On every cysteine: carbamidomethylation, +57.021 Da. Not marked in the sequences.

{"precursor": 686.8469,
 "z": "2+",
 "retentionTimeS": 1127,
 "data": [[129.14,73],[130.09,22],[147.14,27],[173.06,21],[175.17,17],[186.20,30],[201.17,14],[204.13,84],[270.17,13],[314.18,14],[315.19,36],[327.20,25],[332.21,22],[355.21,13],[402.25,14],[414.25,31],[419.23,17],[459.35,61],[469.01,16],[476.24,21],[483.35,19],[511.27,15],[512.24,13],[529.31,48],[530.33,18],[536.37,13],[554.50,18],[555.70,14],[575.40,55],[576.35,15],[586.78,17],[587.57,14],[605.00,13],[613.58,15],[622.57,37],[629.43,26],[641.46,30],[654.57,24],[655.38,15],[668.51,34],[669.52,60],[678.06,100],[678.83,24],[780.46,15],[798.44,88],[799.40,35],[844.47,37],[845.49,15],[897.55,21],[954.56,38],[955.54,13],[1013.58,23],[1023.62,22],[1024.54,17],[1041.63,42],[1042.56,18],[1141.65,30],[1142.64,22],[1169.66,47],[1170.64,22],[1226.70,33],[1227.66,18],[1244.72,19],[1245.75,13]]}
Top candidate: EATARPGDVGSQGK (very high)
Modifications: none | Elemental formula: C55H93N19O22 | Bonds covered: 10 of 13 | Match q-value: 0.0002 | Protein: Flagellar Member 7 (Tb11.01.8650, Q380Z7) | Position in protein: 467-480 | Species: Trypanosoma brucei | Precursor neutral mass: 1371.679 Da
Peaks accounted for: 678.06 precursor-H2O++; 798.44 b8+; 204.13 y2+; 129.14 y1-H2O+; 575.40 y6+; 529.31 b5+; 1169.66 b12+; 1041.63 b11+; 954.56 b10+; 622.57 y13++; 844.47 y9+; 315.19 y3-NH3+; 799.40 b8+ 13C; 1226.70 b13+; 186.20 y2-H2O+; 147.14 y1+; 1013.58 a11+; 1023.62 b11-H2O+; 332.21 y3+; 1170.64 b12+ 13C; 897.55 b9+; 476.24 y5+; 530.33 b5+ 13C; 1227.66 b13+ 13C; 1042.56 b11+ 13C; 586.78 y12++; 419.23 y4+; 845.49 y9+ 13C; 780.46 b8-H2O+; 511.27 b5-H2O+; 576.35 y6+ 13C; 314.18 y3-H2O+; 402.25 y4-NH3+; 201.17 b2+; 955.54 b10+ 13C; 355.21 b4-H2O+; 536.37 y11++

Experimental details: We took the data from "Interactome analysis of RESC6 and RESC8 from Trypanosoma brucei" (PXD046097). Species: Trypanosoma brucei. Sample conditions: strain: procyclic form 29-13; material: mitochondrial extract; extract: streptavidin pulldown of biotinylated proteins; genotype: RESC8-TurboID, RESC14 RNAi. The digesting enzyme was trypsin. Instrument and fragmentation method: Orbitrap Fusion Lumos, HCD. MS2 resolution: low (0.5 m/z tolerance).